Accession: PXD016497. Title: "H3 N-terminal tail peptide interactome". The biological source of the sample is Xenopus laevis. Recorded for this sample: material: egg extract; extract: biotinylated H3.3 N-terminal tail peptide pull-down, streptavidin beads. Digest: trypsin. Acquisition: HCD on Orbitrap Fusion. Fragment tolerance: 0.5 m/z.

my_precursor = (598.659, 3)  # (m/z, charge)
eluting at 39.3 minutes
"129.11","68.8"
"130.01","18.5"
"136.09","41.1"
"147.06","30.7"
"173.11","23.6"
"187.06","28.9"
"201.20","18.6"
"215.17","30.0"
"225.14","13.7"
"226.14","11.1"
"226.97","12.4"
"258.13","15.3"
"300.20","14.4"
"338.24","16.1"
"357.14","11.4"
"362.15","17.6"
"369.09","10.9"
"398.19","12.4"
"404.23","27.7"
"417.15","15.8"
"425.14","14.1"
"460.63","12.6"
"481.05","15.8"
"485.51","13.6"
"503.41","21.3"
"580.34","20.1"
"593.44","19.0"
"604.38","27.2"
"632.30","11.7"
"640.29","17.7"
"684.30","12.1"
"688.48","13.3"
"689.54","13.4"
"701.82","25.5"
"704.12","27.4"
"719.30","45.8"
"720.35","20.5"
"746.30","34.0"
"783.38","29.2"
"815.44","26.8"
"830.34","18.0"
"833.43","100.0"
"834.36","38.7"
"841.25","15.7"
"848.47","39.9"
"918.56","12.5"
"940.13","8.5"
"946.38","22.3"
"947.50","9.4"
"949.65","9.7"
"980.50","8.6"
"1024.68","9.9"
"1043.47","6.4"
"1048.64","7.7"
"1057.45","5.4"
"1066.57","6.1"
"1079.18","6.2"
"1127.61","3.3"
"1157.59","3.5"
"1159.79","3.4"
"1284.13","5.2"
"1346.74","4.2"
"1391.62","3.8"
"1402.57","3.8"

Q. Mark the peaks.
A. 129.11 = y1-H2O; 136.09 = imm Y; 147.06 = y1; 258.13 = y2-H2O; 404.23 = y3; 417.15 = b7 2+; 425.14 = y7 2+; 481.05 = y8 2+; 503.41 = y4; 604.38 = y5; 632.30 = y11 2+; 719.30 = y6; 720.35 = y6 isotope; 746.30 = b6; 815.44 = b14-H2O 2+ or b7-H2O; 833.43 = b7; 834.36 = b7 isotope; 841.25 = y14 2+; 848.47 = y7; 946.38 = b8; 947.50 = b8 isotope; 1048.64 = y9; 1057.45 = b9-H2O

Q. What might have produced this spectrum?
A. IYRVVDSIEDTVKEK (confidence 0.99)

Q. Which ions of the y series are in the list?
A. y1, y3, y4, y5, y6, y7, y8, y9, y11 and y14.

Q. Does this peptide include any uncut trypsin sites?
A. 2 in total, after R3 and K13.

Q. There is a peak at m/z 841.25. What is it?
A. m/z 841.25 corresponds to y14 2+, i.e. the last 14 residues (YRVVDSIEDTVKEK), charge 2+.